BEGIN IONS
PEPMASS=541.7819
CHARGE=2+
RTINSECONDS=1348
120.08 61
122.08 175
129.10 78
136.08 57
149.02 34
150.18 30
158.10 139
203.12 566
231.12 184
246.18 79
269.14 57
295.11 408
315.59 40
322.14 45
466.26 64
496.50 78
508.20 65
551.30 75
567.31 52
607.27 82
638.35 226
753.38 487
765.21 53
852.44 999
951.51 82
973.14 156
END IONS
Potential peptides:
- MVVDATGYVK - 99%
Modifications: none
Calculated mass: 1081.5478 Da
Precursor mass error: +1.4 ppm
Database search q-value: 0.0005
Stretches of unproven order: G7-Y8, V9-K10
Matched peaks: y2 +VK 246.18 | y4 +GY 466.26 | y5 +T 567.31 | y6 +A 638.35 | y7 +D 753.38 | y8 +V 852.44 | y9 +V 951.51 | b2 +MV 231.12 | y1-H2O 129.10 | a2 203.12 | internal TGY 322.14 | Imm-Y 136.08

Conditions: The sample analysed here came from Spironucleus salmonicida. Protease used: trypsin. MS used: Orbitrap Fusion Lumos.